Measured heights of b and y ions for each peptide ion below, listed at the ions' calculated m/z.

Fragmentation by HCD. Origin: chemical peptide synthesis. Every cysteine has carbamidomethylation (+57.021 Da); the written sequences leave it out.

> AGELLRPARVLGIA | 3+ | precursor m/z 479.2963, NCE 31
129.07 11 b2
203.14 2 y2
258.11 6 b3
371.19 1 b4
476.81 4 y9++
482.79 2 b9++
533.35 21 y10++
588.86 1 b11++
589.89 44 y11++
617.37 51 b12++
654.41 46 y12++
673.92 26 b13++
682.92 100 y13++
796.50 8 y8

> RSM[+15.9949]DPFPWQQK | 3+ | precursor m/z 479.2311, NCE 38
147.11 13 y1
196.09 9 b3++
244.14 4 b2
253.61 7 b4++
275.17 8 y2
302.13 2 b5++
343.68 8 y5++
391.18 14 b3
403.23 8 y3
424.19 10 b7++
506.20 100 b4
589.31 17 y4
603.26 31 b5
686.36 38 y5
750.32 6 b6

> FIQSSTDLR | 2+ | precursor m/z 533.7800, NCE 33
175.12 12 y1
261.16 27 b2
288.20 83 y2
296.16 2 y5++
389.22 9 b3
403.23 12 y3
403.70 4 y7++
460.25 2 y8++
476.25 2 b4
504.28 9 y4
591.31 20 y5
678.34 72 y6
806.40 100 y7
919.48 5 y8

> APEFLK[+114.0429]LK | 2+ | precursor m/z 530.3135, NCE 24
147.11 4 y1
169.10 12 b2
260.20 5 y2
298.14 10 b3
445.21 5 b4
446.27 2 y6++
494.79 100 y7++
502.33 11 y3
558.29 4 b5
615.42 11 y4
762.49 15 y5
800.43 2 b6
891.53 19 y6
913.51 3 b7
988.58 2 y7

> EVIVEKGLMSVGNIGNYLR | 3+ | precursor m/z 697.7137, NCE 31
175.12 17 y1
229.12 34 b2
288.20 6 y2
342.20 14 b3
368.21 2 y6++
441.27 4 b4
451.27 3 y3
565.31 11 y4
570.31 4 b5
622.33 100 y5
735.41 18 y6
761.41 9 y14++
825.94 6 y15++
849.46 18 y7
875.47 11 y16++
906.48 53 y8
932.01 14 y17++
999.55 3 b9
1005.55 7 y9
1086.59 4 b10
1092.58 10 y10
1223.62 4 y11
1242.68 3 b12
1356.72 3 b13
1393.73 4 y13
1521.82 3 y14

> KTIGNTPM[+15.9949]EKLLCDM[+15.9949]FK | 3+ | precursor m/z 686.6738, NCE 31
147.11 44 y1
230.15 48 b2
294.18 40 y2
343.23 16 b3
400.26 8 b4
441.22 48 y3
514.30 8 b5
535.77 16 y8++
556.24 24 y4
558.79 4 b10++
600.29 8 y9++
615.35 68 b6
671.87 8 b12++
673.81 4 y10++
716.27 76 y5
722.34 68 y11++
772.86 24 y12++
809.40 32 b14++
829.36 88 y6
829.88 12 y13++
858.39 80 y14++
882.92 100 b15++
914.94 80 y15++
942.44 80 y7
956.45 20 b16++
965.46 68 y16++
988.48 32 b9
1070.54 20 y8
1116.57 4 b10
1199.58 12 y9
1443.67 20 y11

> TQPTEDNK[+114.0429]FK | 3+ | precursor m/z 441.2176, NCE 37
147.11 53 y1
230.11 100 b2
294.18 70 y2
536.32 36 y3
650.36 24 y4
765.39 34 y5
894.43 32 y6
995.48 58 y7

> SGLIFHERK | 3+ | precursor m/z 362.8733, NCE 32
145.06 20 b2
147.11 8 y1
258.14 5 b3
285.16 51 y4++
303.21 17 y2
358.70 55 y5++
415.24 33 y6++
432.26 32 y3
471.78 7 y7++
500.29 12 y8++
569.32 76 y4
716.38 100 y5
829.47 23 y6

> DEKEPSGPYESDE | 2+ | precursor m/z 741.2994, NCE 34
148.06 100 y1
245.08 62 b2
263.09 77 y2
350.12 26 y3
373.17 18 b3
420.69 19 b8++
479.16 14 y4
502.21 94 b4
599.27 9 b5
686.30 14 b6
739.28 25 y6
743.32 45 b7
796.30 16 y7
980.38 34 y9
1003.44 18 b9
1132.48 11 b10
1219.51 8 b11
1237.52 9 y11

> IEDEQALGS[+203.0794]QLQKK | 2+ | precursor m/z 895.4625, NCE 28
147.11 36 y1
243.13 45 b2
275.21 73 y2
358.16 51 b3
403.27 44 y3
487.20 42 b4
516.35 34 y4
615.26 29 b5
644.41 13 y5
686.30 100 b6
716.89 7 y11++
774.40 8 y12++
799.38 53 b7
838.92 8 y13++
856.40 8 b8
934.52 10 y6
991.54 72 y7
1104.63 42 y8
1175.66 33 y9
1303.72 11 y10

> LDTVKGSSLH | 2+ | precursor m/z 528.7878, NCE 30
156.08 100 y1
229.12 21 b2
269.16 11 y2
314.67 12 y6++
330.17 27 b3
414.73 41 y8++
429.23 6 b4
472.25 36 y9++
500.25 41 y5
628.34 38 y6
727.41 12 y7
828.46 13 y8
901.50 15 b9
943.48 9 y9